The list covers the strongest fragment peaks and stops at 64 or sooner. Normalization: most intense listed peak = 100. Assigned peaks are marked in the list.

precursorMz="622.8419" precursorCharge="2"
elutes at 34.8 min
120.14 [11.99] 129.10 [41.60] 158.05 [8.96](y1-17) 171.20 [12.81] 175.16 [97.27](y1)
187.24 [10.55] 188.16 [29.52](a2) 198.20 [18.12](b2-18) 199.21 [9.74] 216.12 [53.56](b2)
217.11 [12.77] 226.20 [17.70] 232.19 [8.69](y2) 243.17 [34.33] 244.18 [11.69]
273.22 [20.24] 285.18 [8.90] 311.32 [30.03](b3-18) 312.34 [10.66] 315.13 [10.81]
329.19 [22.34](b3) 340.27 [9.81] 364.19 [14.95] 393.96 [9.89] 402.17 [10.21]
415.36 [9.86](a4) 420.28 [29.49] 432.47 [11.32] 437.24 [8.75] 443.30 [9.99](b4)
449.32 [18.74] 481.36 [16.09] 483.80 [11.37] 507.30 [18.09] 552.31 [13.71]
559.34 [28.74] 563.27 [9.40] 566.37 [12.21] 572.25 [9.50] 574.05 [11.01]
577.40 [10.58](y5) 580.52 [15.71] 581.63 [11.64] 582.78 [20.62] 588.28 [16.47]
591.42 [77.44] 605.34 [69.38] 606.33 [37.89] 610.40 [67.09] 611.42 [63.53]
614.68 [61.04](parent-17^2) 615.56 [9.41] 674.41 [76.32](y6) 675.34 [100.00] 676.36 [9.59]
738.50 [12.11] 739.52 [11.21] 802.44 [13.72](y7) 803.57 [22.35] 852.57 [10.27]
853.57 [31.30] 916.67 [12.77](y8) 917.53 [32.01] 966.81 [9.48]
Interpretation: NTLNKPVVM[Oxidation]GR [99%]
PTMs: oxidation on M9 | Formula: C52H93N17O16S | Mass error: -1.2 ppm | Share of listed intensity explained: 30% | Cleavages seen: 7 of 10 | Observed mass: 1243.669 Da

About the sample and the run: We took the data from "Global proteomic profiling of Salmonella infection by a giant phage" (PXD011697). Species sampled: Salmonella phage SPN3US. Cells pelleted, boiled in SDS buffer, separated on 12% SDS-PAGE, each lane cut into six slices, reduced (TCEP), alkylated (iodoacetamide), trypsin digested in gel; HPLC-ESI-MS/MS on Orbitrap Fusion Lumos. The sample: material: cells; medium: M9CA medium with glucose. The peptides come from proteins digested with trypsin. Spectrometer: Orbitrap Fusion Lumos. Fragment masses are of low resolution, good to about 0.5 m/z.